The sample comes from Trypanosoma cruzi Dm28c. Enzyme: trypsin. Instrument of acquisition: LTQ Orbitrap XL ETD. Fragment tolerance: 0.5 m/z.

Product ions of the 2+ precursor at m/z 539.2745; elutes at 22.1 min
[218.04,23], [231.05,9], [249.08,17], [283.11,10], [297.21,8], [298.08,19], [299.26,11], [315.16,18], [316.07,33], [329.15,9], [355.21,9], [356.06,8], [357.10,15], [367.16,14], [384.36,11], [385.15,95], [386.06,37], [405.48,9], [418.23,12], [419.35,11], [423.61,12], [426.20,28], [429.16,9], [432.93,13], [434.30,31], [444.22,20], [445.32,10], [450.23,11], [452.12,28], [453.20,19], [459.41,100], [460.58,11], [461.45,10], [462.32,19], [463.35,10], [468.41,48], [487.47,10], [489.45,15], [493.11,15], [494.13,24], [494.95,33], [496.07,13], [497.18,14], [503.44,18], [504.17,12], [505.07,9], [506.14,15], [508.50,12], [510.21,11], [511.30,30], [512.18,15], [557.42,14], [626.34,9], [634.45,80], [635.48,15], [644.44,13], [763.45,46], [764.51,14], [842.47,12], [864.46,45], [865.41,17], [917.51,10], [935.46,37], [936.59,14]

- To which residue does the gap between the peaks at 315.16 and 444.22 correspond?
  The gap is 129.06, which matches glutamate (E), residue mass 129.04.

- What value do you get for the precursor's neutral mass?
  1076.534 Da; that is (m/z − 1.00728) times 2.

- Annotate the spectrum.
  y2 +AK = 218.04, y4 +SE = 434.30, y6 +LS = 634.45, y7 +E = 763.45, y8 +T = 864.46, y8++ = 432.93, y9 +A = 935.46, y9++ = 468.41, b4 = 315.16, b5 +E = 444.22, y3-H2O = 329.15, y9-H2O = 917.51, b4-H2O = 297.21, b5-H2O = 426.20, b7-H2O = 626.34, b9-H2O = 842.47, y6 isotope = 635.48, y7 isotope = 764.51, y8 isotope = 865.41, y9 isotope = 936.59

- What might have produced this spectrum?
  AAATELSSEAK [near certain, 99%]